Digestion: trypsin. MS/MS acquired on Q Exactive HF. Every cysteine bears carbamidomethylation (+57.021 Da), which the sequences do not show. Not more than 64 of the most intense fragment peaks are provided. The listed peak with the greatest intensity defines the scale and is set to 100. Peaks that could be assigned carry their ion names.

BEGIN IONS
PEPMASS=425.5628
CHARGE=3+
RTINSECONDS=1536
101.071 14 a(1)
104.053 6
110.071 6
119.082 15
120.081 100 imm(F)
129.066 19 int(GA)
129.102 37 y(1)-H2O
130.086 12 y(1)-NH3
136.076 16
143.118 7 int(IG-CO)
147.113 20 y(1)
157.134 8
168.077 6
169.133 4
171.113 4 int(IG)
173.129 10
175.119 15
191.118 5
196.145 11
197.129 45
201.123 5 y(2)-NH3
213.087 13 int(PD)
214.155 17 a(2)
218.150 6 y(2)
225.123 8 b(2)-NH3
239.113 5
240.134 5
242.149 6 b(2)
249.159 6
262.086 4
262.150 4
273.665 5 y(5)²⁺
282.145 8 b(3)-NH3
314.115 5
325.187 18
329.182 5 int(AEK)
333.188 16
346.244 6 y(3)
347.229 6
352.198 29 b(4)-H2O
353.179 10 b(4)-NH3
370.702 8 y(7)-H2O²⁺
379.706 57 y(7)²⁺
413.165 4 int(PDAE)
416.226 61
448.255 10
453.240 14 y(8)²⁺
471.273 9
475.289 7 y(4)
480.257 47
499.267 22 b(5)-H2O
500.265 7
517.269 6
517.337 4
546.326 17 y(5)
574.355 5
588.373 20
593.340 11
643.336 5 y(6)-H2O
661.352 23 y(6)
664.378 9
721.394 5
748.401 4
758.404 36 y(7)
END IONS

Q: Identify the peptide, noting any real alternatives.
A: QIGAFPDAEKAK, confident

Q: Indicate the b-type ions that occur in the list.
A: b2.